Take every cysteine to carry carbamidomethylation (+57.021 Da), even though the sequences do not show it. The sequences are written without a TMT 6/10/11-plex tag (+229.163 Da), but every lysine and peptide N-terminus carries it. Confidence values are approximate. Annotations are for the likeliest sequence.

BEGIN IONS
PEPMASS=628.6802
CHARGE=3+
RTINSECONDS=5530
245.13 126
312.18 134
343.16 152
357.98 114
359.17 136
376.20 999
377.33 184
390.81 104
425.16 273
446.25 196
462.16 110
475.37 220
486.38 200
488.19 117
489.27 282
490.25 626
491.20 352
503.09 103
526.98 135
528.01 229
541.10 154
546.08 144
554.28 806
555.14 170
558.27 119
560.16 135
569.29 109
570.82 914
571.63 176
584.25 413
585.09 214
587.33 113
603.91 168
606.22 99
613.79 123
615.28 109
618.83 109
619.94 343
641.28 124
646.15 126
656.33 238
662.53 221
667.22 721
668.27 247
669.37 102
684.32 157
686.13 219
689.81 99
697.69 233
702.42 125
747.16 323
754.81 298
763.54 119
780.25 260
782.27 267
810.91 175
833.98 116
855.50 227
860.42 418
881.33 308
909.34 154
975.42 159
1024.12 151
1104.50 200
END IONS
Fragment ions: y2 +HR (312.18); y3 +I (425.16); y4 +E (554.28); y5 +L (667.22); y6 +L (780.25); y6^2 (390.81); y7 +E (909.34); y11^2 (697.69); b1 +I (343.16); b2 +F (490.25); b3 +P (587.33); b4 +C (747.16); b5 +L (860.42); b6 +D (975.42); b6^2 (488.19); b7 +E (1104.50); b12^2 (855.50); a2 (462.16); y9^2 or b3-H2O (569.29); y4 iso1 (555.14); y5 iso1 (668.27)
Candidate sequences:
* IFPCLDELLEIHR (almost certain, 99%)
Modifications: only the fixed ones | Chemical formula: C83[13C]4H139N20[15N]O23S | Monoisotopic mass: 1883.0178 Da | Precursor error: +0.5 ppm | Bonds covered: 12 of 12 | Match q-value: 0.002 | Protein's organism: Homo sapiens | Observed mass: 1883.019 Da | Residues whose order the peaks leave open: none

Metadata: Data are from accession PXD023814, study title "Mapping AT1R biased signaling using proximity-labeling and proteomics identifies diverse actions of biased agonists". In terms of species, the sample is from Homo sapiens. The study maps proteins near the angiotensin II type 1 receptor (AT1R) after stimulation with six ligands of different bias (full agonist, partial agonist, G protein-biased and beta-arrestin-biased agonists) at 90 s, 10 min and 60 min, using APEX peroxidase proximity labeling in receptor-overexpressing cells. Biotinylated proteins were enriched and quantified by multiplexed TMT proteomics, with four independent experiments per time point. Sample details: material: cells (streptavidin-enriched proximity-labeled proteins); genotype: doxycycline-inducible AT1R-APEX overexpression; extract: biotin-streptavidin enrichment; method: TMT multiplexed labeling, Orbitrap. The digest was prepared with trypsin. Fragmentation was carried out by CID. Expect fragment mass errors of up to 0.5 m/z.